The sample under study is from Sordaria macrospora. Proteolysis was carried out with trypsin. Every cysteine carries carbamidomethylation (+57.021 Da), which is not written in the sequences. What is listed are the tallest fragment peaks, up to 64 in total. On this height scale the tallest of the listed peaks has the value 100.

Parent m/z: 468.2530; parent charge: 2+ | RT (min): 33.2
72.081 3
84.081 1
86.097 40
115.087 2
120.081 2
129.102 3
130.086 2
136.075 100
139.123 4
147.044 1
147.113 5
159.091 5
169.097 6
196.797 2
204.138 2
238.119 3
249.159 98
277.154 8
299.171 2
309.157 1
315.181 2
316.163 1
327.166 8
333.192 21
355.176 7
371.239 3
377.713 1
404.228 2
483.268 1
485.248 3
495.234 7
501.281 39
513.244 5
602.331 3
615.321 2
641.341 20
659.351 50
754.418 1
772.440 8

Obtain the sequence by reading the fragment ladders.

The uncharged mass of the precursor at m/z 468.2530 (2+) is 934.491 Da.

y ions in order from the C-terminus, measured from water plus a proton (19.018):
y1 147.113: +128.095 = K
y2 333.192: +186.079 = W
y3 404.228: +71.036 = A
y4 501.281: +97.053 = P
y5 602.331: +101.050 = T
y6 659.351: +57.020 = G
y7 772.440: +113.089 = L/I
Beyond the last y ion, up to the whole peptide (MH+): 163.06 = Y

matched_peptide = YIGTPAWK; calculated_mass = 934.491 Da. The masses do not tell L from I, so that choice is not read from the ladders.

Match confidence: firm, 99%
Marked peaks: 147.113 = y1 +K | 333.192 = y2 +W | 404.228 = y3 +A | 501.281 = y4 +P | 602.331 = y5 +T | 659.351 = y6 +G | 772.440 = y7 +I | 277.154 = b2 +YI | 129.102 = y1-H2O | 130.086 = y1-NH3 | 315.181 = y2-H2O | 483.268 = y4-H2O | 641.341 = y6-H2O | 754.418 = y7-H2O | 377.713 = y7-H2O²⁺ | 316.163 = b3-H2O | 249.159 = a2 | 169.097 = internal PA | 327.166 = internal GTPA | 355.176 = internal PAW | 84.081 = imm. K-NH3 | 86.097 = imm. L/I | 136.075 = imm. Y | 159.091 = imm. W